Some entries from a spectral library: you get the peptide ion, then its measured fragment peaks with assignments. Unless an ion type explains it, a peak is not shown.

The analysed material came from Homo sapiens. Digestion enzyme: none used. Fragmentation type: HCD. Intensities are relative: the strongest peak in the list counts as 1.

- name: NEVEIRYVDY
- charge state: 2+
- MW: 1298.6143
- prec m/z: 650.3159
#m/z,Abund,label
136.076,0.359,imm Y
182.081,0.191,y(1)
216.098,0.573,a(2)
226.082,0.295,b(2)-H2O
244.093,0.626,b(2)
297.108,0.211,y(2)
343.162,0.199,b(3)
715.345,0.164,y(5)
828.425,0.279,y(6)
904.459,0.154,b(7)
939.474,0.110,y(7)-H2O
957.464,0.738,y(7)
1003.515,0.109,b(8)
1056.532,1.000,y(8)
END
Assignment confidence: 99%

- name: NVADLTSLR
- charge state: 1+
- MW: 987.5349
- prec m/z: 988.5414
#m/z,Abund,label
175.119,0.340,y(1)
186.124,0.115,a(2)
201.123,0.028,internal-SL
214.119,0.181,b(2)
229.119,0.023,internal-DL
285.157,0.033,b(3)
288.202,0.060,y(2)
330.168,0.025,internal-DLT
375.235,0.028,y(3)
400.183,0.206,b(4)
401.202,0.029,internal-ADLT
459.254,0.078,y(4)-NH3
476.282,0.053,y(4)
485.273,0.061,a(5)
496.239,0.027,b(5)-NH3
513.266,0.085,b(5)
571.356,0.049,y(5)-H2O
572.337,0.043,y(5)-NH3
589.367,1.000,y(5)
596.303,0.025,b(6)-H2O
614.311,0.078,b(6)
683.334,0.049,b(7)-H2O
687.368,0.043,y(6)-NH3
704.388,0.049,y(6)
796.425,0.027,b(8)-H2O
970.540,0.247,precursor-H2O
971.516,0.837,precursor-NH3
END
Assignment confidence: 99%

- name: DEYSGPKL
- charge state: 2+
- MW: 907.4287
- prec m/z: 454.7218
#m/z,Abund,label
127.086,0.049,internal-GP-CO
132.102,0.153,y(1)
136.076,0.673,imm Y
155.082,0.129,internal-GP
217.082,1.000,a(2)
226.155,0.568,internal-PK
242.185,0.045,y(2)-H2O
245.077,0.564,b(2)
260.197,0.071,y(2)
283.177,0.194,internal-GPK
357.251,0.251,y(3)
370.206,0.053,internal-SGPK
414.273,0.343,y(4)
501.303,0.652,y(5)
646.355,0.075,y(6)-H2O
664.366,0.834,y(6)
793.405,0.053,y(7)
END
Assignment confidence: 99%